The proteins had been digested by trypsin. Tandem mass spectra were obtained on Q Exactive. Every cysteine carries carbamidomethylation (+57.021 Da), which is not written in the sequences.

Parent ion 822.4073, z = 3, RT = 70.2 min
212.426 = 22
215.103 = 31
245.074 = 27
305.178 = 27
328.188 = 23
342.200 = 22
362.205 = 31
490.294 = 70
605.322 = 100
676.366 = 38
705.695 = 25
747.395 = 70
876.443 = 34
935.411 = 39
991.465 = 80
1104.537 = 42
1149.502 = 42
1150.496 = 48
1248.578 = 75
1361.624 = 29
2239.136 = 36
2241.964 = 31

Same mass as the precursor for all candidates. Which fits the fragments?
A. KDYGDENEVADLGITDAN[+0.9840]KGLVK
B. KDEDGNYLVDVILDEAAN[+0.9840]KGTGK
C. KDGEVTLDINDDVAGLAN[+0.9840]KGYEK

KDEDGNYLVDVILDEAAN[+0.9840]KGTGK, listed as B. Count of matched b and y ions: 0 for A, 12 for B and 0 for C.

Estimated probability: 0.85
Peak labels: 605.322 [y6+], 991.465 [y10+], 1248.578 [b11+], 490.294 [y5+], 747.395 [y8+], 1150.496 [b10+ isotope], 1104.537 [y11+], 1149.502 [b10+], 935.411 [b8+], 676.366 [y7+], 876.443 [y9+], 362.205 [y4+], 215.103 [internal VD], 245.074 [internal DE], 305.178 [y3+], 328.188 [internal LVD], 342.200 [internal ILD]